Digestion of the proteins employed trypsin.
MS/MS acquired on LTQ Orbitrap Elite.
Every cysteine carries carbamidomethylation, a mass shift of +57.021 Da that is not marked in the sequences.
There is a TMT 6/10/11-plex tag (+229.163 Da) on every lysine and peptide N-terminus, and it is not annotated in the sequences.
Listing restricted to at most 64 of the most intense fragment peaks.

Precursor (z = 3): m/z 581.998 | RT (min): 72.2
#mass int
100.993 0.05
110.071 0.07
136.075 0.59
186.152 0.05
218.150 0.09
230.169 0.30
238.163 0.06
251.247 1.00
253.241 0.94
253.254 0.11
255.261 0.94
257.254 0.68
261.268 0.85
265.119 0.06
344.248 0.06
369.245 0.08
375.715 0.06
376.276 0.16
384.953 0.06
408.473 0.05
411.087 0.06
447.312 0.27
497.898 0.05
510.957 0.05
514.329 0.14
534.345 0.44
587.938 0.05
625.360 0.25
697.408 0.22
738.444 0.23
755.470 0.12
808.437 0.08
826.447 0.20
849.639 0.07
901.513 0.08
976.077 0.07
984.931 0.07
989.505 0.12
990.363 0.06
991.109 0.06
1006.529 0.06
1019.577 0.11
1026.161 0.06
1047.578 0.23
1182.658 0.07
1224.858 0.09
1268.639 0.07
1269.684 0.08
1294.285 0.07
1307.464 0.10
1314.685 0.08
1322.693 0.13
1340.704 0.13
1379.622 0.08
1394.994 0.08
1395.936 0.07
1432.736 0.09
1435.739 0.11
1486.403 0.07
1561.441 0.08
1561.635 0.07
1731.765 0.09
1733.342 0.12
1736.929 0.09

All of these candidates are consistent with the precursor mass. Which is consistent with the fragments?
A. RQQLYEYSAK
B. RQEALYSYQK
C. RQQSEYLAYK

Answer A: RQQLYEYSAK. Matched fragment ions of the b and y series: 9 for A, 2 for B and 2 for C.

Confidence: 0.99
Assigned peaks: 376.276 = y1, 447.312 = y2, 534.345 = y3, 697.408 = y4, 826.447 = y5, 989.505 = y6, 514.329 = b2, 755.470 = b4, 1047.578 = b6, 808.437 = y5-18, 1340.704 = y9-18, 625.360 = b3-17, 738.444 = b4-17, 901.513 = b5-17, 1019.577 = a6, 136.075 = Imm-Y, 230.169 = intact tag